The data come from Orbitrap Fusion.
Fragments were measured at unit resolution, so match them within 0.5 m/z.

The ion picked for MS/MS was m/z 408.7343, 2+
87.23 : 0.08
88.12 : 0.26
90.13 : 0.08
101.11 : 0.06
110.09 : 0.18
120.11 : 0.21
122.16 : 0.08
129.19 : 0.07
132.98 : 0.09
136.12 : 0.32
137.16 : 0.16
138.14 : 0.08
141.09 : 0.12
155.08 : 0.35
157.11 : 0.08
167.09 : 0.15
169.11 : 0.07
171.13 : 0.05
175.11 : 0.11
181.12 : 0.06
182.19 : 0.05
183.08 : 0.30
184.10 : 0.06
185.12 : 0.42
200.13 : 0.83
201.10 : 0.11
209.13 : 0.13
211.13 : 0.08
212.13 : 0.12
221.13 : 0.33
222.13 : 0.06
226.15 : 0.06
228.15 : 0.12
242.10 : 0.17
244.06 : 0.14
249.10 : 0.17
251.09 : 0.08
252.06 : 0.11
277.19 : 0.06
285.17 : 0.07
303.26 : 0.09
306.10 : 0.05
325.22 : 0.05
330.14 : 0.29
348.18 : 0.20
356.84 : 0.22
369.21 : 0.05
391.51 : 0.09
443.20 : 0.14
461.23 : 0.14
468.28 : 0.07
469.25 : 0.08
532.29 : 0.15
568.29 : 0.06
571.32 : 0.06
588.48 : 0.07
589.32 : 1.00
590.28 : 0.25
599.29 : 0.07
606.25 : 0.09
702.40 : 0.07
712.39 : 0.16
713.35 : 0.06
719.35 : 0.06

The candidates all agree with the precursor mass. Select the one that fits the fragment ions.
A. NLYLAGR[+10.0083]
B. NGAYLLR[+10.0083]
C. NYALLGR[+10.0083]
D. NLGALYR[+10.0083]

(D)

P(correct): 99%
Peaks accounted for:
136.12 → Imm-Y
167.09 → y1-18
185.12 → y1
200.13 → a2
211.13 → b2-17
228.15 → b2
285.17 → b3
330.14 → y2-18
348.18 → y2
443.20 → y3-18
461.23 → y3
469.25 → b5
532.29 → y4
571.32 → y5-18
589.32 → y5
590.28 → y5+i
702.40 → y6